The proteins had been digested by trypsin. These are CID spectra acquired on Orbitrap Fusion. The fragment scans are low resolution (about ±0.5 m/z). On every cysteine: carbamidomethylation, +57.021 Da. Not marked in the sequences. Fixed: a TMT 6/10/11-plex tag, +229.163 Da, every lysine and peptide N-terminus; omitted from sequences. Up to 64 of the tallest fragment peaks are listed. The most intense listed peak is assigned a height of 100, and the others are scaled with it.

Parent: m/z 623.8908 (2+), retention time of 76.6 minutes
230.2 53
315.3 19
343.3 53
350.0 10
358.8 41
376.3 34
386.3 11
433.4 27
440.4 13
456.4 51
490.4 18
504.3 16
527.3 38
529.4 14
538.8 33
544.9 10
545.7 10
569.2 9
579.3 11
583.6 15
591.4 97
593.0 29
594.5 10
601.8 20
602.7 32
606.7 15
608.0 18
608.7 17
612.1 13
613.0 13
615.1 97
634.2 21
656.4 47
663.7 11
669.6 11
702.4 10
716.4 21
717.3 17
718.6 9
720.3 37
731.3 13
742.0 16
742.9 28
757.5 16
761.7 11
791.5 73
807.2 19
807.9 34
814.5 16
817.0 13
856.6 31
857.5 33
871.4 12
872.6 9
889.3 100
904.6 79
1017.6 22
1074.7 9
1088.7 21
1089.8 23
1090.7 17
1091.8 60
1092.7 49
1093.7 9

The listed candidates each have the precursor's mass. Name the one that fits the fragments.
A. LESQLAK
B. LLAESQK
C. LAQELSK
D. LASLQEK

Pick B, LLAESQK. Matched fragment ions of the b and y series: 4 for A, 11 for B, 4 for C and 5 for D.

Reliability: 99%
Explained peaks: 315.3 [a1], 343.3 [b1], 376.3 [y1], 456.4 [b2], 504.3 [y2], 527.3 [b3], 591.4 [y3], 615.1 [prec-H2O++], 656.4 [b4], 702.4 [y4-H2O], 720.3 [y4], 791.5 [y5], 904.6 [y6]